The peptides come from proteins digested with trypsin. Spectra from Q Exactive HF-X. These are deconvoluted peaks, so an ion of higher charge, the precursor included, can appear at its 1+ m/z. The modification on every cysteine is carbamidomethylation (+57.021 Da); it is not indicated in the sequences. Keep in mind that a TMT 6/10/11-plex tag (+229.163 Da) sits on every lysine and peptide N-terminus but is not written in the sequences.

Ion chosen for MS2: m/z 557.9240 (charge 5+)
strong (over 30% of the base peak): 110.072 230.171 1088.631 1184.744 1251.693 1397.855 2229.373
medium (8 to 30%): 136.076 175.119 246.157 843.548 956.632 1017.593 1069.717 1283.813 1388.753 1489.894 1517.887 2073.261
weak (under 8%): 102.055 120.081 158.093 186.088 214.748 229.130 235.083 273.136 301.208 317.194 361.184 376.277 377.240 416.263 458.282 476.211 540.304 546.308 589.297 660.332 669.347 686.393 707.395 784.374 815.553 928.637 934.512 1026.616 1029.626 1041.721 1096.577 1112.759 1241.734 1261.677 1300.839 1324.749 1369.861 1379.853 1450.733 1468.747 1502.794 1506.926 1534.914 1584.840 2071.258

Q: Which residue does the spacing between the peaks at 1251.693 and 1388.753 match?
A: The residue mass of histidine (H) is 137.059, which matches the gap of 137.060.

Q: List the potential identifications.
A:
* AGQKLIDVNHYAKDEVAAR, probability 99%

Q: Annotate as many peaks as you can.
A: Imm-E at 102.055; Imm-H at 110.072; Imm-Y at 136.076; y1-NH3+ at 158.093; y1+ at 175.119; internal-GQ at 186.088; y2-NH3+ at 229.130; whole tag at 230.171; y2+ at 246.157; b1+ at 301.208; y3+ at 317.194; y4+ at 416.263; y6+ at 660.332; internal-YAKD at 707.395; a4+ at 815.553; b4+ at 843.548; a5+ at 928.637; b5+ at 956.632; y7+ at 1017.593; a6+ at 1041.721; b6+ at 1069.717; y8+ at 1088.631; b7+ at 1184.744; y9+ at 1251.693; b8+ at 1283.813; a9+ at 1369.861; b9-H2O+ at 1379.853; y10+ at 1388.753; b9+ at 1397.855; y11+ at 1502.794; a10+ at 1506.926; b10-NH3+ at 1517.887; b10+ at 1534.914; y12-NH3+ at 1584.840

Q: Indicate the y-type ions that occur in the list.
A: y1, y2, y3, y4, y6, y7, y8, y9, y10 and y11.

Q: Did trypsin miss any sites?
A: 2 found, after K4 and K13.

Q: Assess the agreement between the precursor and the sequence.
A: We calculate m/z 557.9244, so the error is -0.7 ppm.